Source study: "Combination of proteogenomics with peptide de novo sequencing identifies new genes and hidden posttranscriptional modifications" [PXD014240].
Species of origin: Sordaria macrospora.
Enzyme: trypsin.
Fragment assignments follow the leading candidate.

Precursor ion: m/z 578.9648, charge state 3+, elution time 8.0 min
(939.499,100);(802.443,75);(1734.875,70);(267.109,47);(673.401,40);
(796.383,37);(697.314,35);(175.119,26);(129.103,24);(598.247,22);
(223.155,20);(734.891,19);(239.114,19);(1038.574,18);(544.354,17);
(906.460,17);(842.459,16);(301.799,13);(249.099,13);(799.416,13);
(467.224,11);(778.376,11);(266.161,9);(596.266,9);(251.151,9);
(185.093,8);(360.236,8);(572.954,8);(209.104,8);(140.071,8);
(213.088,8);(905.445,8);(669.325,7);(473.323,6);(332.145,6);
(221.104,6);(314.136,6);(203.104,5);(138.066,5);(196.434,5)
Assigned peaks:
y1: 175.119
y3: 360.236
y4: 473.323
y5: 544.354
y6: 673.401
y7: 802.443
y8: 939.499
y9: 1038.574
y13++: 734.891
y14++: 799.416
b2: 267.109
b5: 598.247
b6: 697.314
b7: 796.383
b8++: 467.224
b10++: 596.266
b2-H2O: 249.099
b7-H2O: 778.376
a2: 239.114
a6: 669.325
p-H2O+++: 572.954
p: 1734.875
int. TT-H2O: 185.093
int. TT: 203.104
int. ETT-H2O: 314.136
int. ETT: 332.145
Likeliest peptide: HETTEVVHEEAIGKR [near certain]
Modifications: none; Formula: C73H119N23O26; Matched intensity: 80%; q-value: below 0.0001; Source protein: Beta-lactamase-related domain-containing protein (SMACR_06956, A0A8S8ZGE9); Protein positions: 34-48; Measured neutral mass: 1733.873 Da; Residues the ladder does not order: T3-E5, G13-K14